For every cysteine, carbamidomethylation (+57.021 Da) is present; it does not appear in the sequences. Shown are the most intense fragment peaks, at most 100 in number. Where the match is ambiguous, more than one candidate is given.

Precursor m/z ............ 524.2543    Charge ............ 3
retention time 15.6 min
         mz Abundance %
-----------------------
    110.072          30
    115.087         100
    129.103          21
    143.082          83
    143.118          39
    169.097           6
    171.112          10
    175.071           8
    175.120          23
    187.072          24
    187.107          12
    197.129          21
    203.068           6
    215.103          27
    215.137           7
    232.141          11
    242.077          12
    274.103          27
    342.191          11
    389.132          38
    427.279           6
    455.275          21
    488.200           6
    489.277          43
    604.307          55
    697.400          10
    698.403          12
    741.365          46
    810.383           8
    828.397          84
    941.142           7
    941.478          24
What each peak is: [(110.072, "imm. H"), (115.087, "a2"), (143.082, "b2"), (143.118, "int(AV-CO)"), (171.112, "int(AV)"), (175.071, "int(DS-CO)"), (175.120, "y1"), (187.072, "int(GE)"), (187.107, "int(VD-CO)"), (203.068, "int(DS)"), (215.103, "int(VD)"), (232.141, "y2"), (274.103, "int(SGE)"), (389.132, "int(DSGE)"), (489.277, "y5"), (604.307, "y6"), (741.365, "y7"), (810.383, "y8-H2O"), (828.397, "y8"), (941.478, "y9")]
Assignment: AAVDSGEISHDSAVGR - 99%
Modified residues: none; Share of listed intensity explained: 83%; Cleavages seen: 8 of 15; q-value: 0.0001; Observed mass: 1569.741 Da; Stretches of unproven order: V3-E7, S12-V14

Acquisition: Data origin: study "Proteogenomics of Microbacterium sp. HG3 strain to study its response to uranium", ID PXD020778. Sample organism: Microbacterium sp. Conditions of this sample: strain: HG3. The digest was prepared with trypsin. Measured on Q Exactive HF.